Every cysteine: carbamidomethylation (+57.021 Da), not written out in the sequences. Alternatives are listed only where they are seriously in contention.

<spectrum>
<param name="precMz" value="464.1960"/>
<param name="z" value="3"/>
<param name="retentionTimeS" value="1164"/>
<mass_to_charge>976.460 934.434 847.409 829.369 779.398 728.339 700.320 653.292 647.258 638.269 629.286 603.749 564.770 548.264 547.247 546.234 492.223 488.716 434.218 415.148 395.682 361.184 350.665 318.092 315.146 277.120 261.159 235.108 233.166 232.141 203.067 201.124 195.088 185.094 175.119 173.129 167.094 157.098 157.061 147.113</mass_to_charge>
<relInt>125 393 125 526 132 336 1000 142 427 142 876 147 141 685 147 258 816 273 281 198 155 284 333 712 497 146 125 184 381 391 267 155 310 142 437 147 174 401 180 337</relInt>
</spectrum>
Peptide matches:
* PSDDFEAHMEGR, near certain
Theoretical neutral mass: 1389.5619 Da | Precursor mass error: +3.0 ppm | Explained intensity: 64% | Bonds covered: 11 of 11 | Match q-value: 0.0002 | Measured neutral mass: 1389.566 Da
Matched peaks:
a2	157.098
y1	175.119
b2	185.094
internal-SD	203.067
y2	232.141
internal-FE	277.120
y5 2+	315.146
internal-SDD	318.092
y6 2+	350.665
y3	361.184
b4	415.148
y8 2+	488.716
y4	492.223
y9 2+	546.234
y10 2+	603.749
y5	629.286
y11-H2O 2+	638.269
y11 2+	647.258
y6	700.320
y7	829.369

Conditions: Biotin labelling (50 µM); streptavidin bead enrichment; SP3 tryptic digestion; nanoLC on HSS-T3 C18 with a 40-min gradient; Orbitrap Exploris 480 positive-mode DDA Top10; label-free quantification in MaxQuant; three technical replicates. Recorded for this sample: organism: Plasmodium falciparum; strain: NF54; extract: streptavidin pull-down of biotinylated proteins; method: nanoLC-MS/MS Orbitrap Exploris 480 DDA positive mode. The digesting enzyme was trypsin. The experiment used HCD for fragmentation.